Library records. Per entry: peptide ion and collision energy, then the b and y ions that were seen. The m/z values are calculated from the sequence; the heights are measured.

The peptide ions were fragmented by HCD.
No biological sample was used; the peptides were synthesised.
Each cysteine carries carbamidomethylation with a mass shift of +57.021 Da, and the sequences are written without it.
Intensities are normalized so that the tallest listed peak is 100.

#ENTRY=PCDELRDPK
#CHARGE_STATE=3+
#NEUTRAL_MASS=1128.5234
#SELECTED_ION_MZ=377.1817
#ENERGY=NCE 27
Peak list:
147.113: 16% <y1>, 244.166: 75% <y2>, 258.091: 8% <b2>, 373.118: 3% <b3>, 386.176: 5% <b6(2+)>
443.690: 100% <b7(2+)>, 502.160: 2% <b4>
END

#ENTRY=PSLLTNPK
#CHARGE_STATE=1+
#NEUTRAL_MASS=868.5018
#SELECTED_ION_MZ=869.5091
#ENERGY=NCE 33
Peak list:
147.113: 8% <y1>, 185.092: 24% <b2>, 244.166: 72% <y2>, 298.176: 100% <b3>, 358.208: 71% <y3>
411.260: 47% <b4>, 459.256: 75% <y4>, 512.308: 28% <b5>, 572.340: 32% <y5>, 626.351: 68% <b6>
685.424: 18% <y6>, 723.404: 8% <b7>, 772.456: 12% <y7>
END

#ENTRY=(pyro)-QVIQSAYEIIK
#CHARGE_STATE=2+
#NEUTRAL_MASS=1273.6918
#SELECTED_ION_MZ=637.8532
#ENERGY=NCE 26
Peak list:
147.113: 19% <y1>, 260.197: 12% <y2>, 324.192: 25% <b3>, 373.281: 6% <y3>, 452.250: 8% <b4>
476.261: 14% <y8(2+)>, 532.803: 11% <y9(2+)>, 539.282: 6% <b5>, 610.320: 11% <b6>, 665.387: 23% <y5>
736.424: 26% <y6>, 823.456: 100% <y7>, 951.515: 32% <y8>
END

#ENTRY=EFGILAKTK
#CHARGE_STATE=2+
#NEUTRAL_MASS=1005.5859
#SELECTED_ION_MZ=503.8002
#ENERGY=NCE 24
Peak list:
147.113: 8% <y1>, 248.160: 13% <y2>, 277.118: 19% <b2>, 280.692: 1% <y5(2+)>, 334.140: 17% <b3>
337.234: 4% <y6(2+)>, 365.745: 18% <y7(2+)>, 376.255: 12% <y3>, 439.279: 28% <y8(2+)>, 447.224: 11% <b4>
447.293: 44% <y4>, 560.377: 100% <y5>, 631.345: 3% <b6>, 673.461: 10% <y6>, 730.482: 86% <y7>
860.488: 6% <b8>, 877.551: 4% <y8>
END

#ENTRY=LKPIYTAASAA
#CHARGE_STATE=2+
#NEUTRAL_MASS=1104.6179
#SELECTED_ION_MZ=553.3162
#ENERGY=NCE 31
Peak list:
161.092: 100% <y2>, 242.186: 80% <b2>, 248.124: 31% <y3>, 319.161: 8% <y4>, 339.239: 6% <b3>
358.721: 3% <b6(2+)>, 390.198: 4% <y5>, 394.239: 15% <b7(2+)>, 429.758: 13% <b8(2+)>, 452.323: 9% <b4>
473.274: 8% <b9(2+)>, 491.246: 7% <y6>, 508.792: 2% <b10(2+)>, 654.309: 5% <y7>, 787.471: 27% <b7>
858.508: 35% <b8>, 864.446: 17% <y9>, 945.540: 45% <b9>, 1016.578: 9% <b10>
END

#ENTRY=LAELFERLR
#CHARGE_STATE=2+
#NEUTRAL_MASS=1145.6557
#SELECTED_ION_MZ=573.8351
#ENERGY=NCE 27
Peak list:
175.119: 2% <y1>, 185.128: 1% <b2>, 314.171: 1% <b3>, 417.253: 2% <y6(2+)>, 444.304: 1% <y3>
574.324: 100% <b5>
END

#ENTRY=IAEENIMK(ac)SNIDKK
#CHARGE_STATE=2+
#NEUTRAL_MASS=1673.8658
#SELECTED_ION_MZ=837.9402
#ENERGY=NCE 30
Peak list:
147.113: 9% <y1>, 185.128: 55% <b2>, 275.208: 42% <y2>, 314.171: 23% <b3>, 390.235: 27% <y3>
443.214: 7% <b4>, 557.257: 24% <b5>, 616.837: 5% <y10(2+)>, 617.362: 7% <y5>, 670.341: 20% <b6>
681.358: 17% <y11(2+)>, 704.394: 48% <y6>, 745.880: 28% <y12(2+)>, 781.398: 9% <y13(2+)>, 874.499: 54% <y7>
1005.540: 100% <y8>, 1118.624: 35% <y9>, 1232.667: 37% <y10>, 1361.709: 9% <y11>
END

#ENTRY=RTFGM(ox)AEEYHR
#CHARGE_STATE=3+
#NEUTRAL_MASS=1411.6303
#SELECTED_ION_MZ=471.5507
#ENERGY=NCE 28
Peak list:
156.593: 4% <y2(2+)>, 175.119: 23% <y1>, 231.627: 3% <b4(2+)>, 238.124: 12% <y3(2+)>, 258.156: 3% <b2>
302.646: 7% <y4(2+)>, 305.144: 42% <b5(2+)>, 312.178: 22% <y2>, 340.663: 8% <b6(2+)>, 367.167: 10% <y5(2+)>
402.685: 13% <y6(2+)>, 405.184: 3% <b7(2+)>, 462.246: 100% <b4>, 469.705: 2% <b8(2+)>, 475.241: 59% <y3>
504.714: 1% <y8(2+)>, 604.284: 94% <y4>, 609.281: 63% <b5>, 619.767: 2% <b10(2+)>, 628.772: 4% <y10(2+)>
680.318: 41% <b6>, 733.326: 43% <y5>, 804.363: 34% <y6>, 809.361: 14% <b7>, 938.404: 7% <b8>
1101.467: 4% <b9>
END

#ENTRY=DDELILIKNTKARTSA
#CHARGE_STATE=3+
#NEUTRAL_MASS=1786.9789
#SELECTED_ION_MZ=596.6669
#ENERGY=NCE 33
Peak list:
231.061: 72% <b2>, 317.188: 1% <y6(2+)>, 360.104: 100% <b3>, 367.711: 3% <y7(2+)>, 424.733: 9% <y8(2+)>
434.236: 4% <y4>, 473.188: 30% <b4>, 488.780: 42% <y9(2+)>, 505.273: 16% <y5>, 545.322: 41% <y10(2+)>
586.272: 6% <b5>, 601.864: 81% <y11(2+)>, 633.368: 7% <y6>, 658.406: 78% <y12(2+)>, 699.356: 1% <b6>
714.948: 31% <y13(2+)>, 734.416: 7% <y7>, 779.470: 15% <y14(2+)>, 836.983: 2% <y15(2+)>, 848.458: 18% <y8>
976.553: 12% <y9>, 1089.637: 5% <y10>, 1202.722: 2% <y11>
END

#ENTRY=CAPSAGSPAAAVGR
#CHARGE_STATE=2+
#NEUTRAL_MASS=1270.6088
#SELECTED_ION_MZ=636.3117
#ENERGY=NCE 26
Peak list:
232.075: 17% <b2>, 232.140: 2% <y2>, 329.128: 3% <b3>, 331.209: 1% <y3>, 402.246: 2% <y4>
416.160: 1% <b4>, 487.197: 2% <b5>, 520.778: 100% <y12(2+)>, 556.296: 3% <y13(2+)>, 631.250: 2% <b7>
641.373: 18% <y7>, 728.405: 4% <y8>, 785.426: 19% <y9>, 856.464: 10% <y10>, 943.496: 8% <y11>
1040.548: 40% <y12>
END

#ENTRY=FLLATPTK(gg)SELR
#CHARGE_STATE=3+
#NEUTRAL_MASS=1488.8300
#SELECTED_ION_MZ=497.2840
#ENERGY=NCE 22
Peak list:
175.119: 1% <y1>, 261.160: 36% <b2>, 288.203: 3% <y2>, 373.711: 3% <y5(2+)>, 374.244: 5% <b3>
417.246: 1% <y3>, 445.281: 2% <b4>, 472.762: 37% <y7(2+)>, 504.278: 8% <y4>, 523.285: 25% <y8(2+)>
546.329: 2% <b5>, 558.804: 18% <y9(2+)>, 615.346: 100% <y10(2+)>, 671.888: 11% <y11(2+)>, 746.416: 2% <y5>
847.463: 1% <y6>, 944.516: 8% <y7>, 1045.564: 1% <y8>
END

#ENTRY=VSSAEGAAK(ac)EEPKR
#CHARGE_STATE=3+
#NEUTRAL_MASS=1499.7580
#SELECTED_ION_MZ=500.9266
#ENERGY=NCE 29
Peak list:
175.119: 14% <y1>, 187.108: 36% <b2>, 274.140: 2% <b3>, 400.267: 29% <y3>, 414.732: 13% <y6(2+)>
450.251: 20% <y7(2+)>, 485.769: 15% <y8(2+)>, 514.280: 92% <y9(2+)>, 529.309: 16% <y4>, 578.801: 63% <y10(2+)>
614.320: 41% <y11(2+)>, 657.836: 100% <y12(2+)>, 658.352: 94% <y5>, 701.352: 94% <y13(2+)>, 828.457: 30% <y6>
899.495: 33% <y7>, 970.532: 10% <y8>, 1027.553: 28% <y9>, 1156.596: 8% <y10>
END

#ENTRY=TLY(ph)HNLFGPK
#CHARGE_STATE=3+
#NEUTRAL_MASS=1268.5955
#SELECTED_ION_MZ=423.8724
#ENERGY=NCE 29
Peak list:
147.113: 29% <y1>, 215.139: 9% <b2>, 244.166: 41% <y2>, 301.187: 51% <y3>, 355.139: 6% <b5(2+)>
406.724: 27% <y7(2+)>, 448.255: 53% <y4>, 528.239: 100% <y8(2+)>, 561.340: 9% <y5>, 584.781: 46% <y9(2+)>
675.382: 26% <y6>, 709.271: 9% <b5>, 812.441: 10% <y7>
END